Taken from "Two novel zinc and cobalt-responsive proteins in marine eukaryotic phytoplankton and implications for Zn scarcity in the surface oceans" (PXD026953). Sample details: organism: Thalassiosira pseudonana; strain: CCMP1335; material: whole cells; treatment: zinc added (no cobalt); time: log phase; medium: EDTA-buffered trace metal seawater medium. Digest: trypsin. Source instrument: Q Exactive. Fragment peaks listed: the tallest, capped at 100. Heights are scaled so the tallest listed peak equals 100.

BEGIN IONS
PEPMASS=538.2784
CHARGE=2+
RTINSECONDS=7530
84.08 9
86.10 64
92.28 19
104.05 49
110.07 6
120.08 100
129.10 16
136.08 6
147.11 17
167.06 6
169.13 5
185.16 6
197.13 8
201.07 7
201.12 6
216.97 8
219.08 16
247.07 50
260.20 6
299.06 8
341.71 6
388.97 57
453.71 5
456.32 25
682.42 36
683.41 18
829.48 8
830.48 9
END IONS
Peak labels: 147.11 y1 +K; 260.20 y2 +I; 456.32 y4 +PV; 682.42 y6 +PE; 341.71 y6²⁺; 829.48 y7 +F; 247.07 b2 +MD; 129.10 y1-H2O; 219.08 a2; 169.13 int(PV-CO); 197.13 int(PV); 84.08 imm K-NH3; 86.10 imm L/I; 104.05 imm M; 120.08 imm F
Leading candidate: MDFPEPVIK
Match confidence: 99%
Elemental formula: C50H78N10O14S; Mass error: +0.3 ppm; Explained intensity: 72%; Precursor neutral mass: 1074.542 Da; Residues the ladder does not order: M1-D2, P4-E5, P6-V7